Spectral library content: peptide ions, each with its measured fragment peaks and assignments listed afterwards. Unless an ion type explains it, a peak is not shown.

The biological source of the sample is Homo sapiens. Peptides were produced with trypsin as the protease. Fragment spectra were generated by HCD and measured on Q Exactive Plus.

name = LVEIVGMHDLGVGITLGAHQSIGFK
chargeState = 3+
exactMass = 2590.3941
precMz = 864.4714
101.071 ... 43 (Q immonium),
102.055 ... 36 (E immonium),
110.072 ... 66 (H immonium),
120.081 ... 96 (F immonium),
129.102 ... 48 (y(1)-H2O),
130.087 ... 13 (y(1)-NH3),
143.118 ... 35 (int. LG-CO),
147.113 ... 50 (y(1)),
171.113 ... 41 (int. LG),
185.165 ... 100 (a(2)),
187.144 ... 13 (int. IT-CO),
201.124 ... 16 (int. SI),
213.159 ... 89 (b(2)),
215.138 ... 41 (int. IT),
229.118 ... 18 (int. VE),
243.134 ... 19 (int. EI),
342.202 ... 85 (b(3)),
351.203 ... 21 (y(3)),
441.153 ... 16 (int. GMHD),
455.286 ... 34 (b(4)),
551.320 ... 13 (y(5)),
579.824 ... 15 (y(11)²⁺),
816.423 ... 23 (y(7)),
925.492 ... 18 (y(18)²⁺),
944.489 ... 81 (y(9)),
1019.526 ... 72 (y(20)²⁺),
1057.567 ... 21 (y(10)),
1069.047 ... 23 (y(21)²⁺),
1069.557 ... 48 (y(21)²⁺ iso1),
1107.599 ... 41 (b(10)),
1158.610 ... 49 (y(11)),
1181.137 ... 16 (y(23)-H2O²⁺),
1190.111 ... 14 (y(23)²⁺),
1320.691 ... 15 (b(13)),
1328.715 ... 20 (y(13)),
1484.828 ... 16 (y(15))
Conf.: very strong, 99%